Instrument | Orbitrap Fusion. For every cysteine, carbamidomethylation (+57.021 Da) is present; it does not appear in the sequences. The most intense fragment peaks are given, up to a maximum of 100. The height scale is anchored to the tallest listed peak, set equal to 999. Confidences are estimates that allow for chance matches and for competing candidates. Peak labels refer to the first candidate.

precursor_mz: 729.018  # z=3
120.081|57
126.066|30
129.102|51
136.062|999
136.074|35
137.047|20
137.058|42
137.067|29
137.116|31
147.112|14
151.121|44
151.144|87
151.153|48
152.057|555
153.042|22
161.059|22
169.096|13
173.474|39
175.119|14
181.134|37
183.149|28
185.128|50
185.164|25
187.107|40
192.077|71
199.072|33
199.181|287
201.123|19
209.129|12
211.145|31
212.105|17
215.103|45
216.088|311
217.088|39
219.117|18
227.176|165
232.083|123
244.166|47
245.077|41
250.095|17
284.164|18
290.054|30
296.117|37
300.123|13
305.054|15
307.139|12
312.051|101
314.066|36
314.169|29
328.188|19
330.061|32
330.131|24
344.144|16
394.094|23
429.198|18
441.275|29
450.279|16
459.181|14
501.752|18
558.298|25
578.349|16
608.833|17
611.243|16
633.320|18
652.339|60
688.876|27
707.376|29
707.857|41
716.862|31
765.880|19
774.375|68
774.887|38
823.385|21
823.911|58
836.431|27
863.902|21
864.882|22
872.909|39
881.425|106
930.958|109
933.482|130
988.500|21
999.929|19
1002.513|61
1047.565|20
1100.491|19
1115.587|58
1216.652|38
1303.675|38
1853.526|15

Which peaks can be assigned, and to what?
185.128 y1, 199.181 a2, 227.176 b2, 314.169 y2, 328.188 LVD internal, 330.131 DVD internal, 344.144 VDE internal, 429.198 VDVD internal, 441.275 b4, 450.279 y3, 459.181 DVDE internal, 501.752 y8-H3PO4++, 558.298 y9-H3PO4++, 578.349 y4, 608.833 y10-H3PO4++, 652.339 y11-H3PO4++, 707.376 y5, 716.862 y12-H3PO4++, 765.880 y12++, 774.375 y13-H3PO4++, 774.887 y13-H3PO4++ M+1, 823.385 y13++, 823.911 y14-H3PO4++, 836.431 y6, 863.902 y14-H2O++, 872.909 y14++, 881.425 y15-H3PO4++, 930.958 y16-H3PO4++, 933.482 y7, 1002.513 y8-H3PO4, 1100.491 y8, 1115.587 y9-H3PO4, 1216.652 y10-H3PO4, 1303.675 y11-H3PO4

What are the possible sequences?
LLVDVDESTLS(ph)PEEQK(+8)ER(+10)
Assignment confidence: 99%

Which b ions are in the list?
b2 and b4.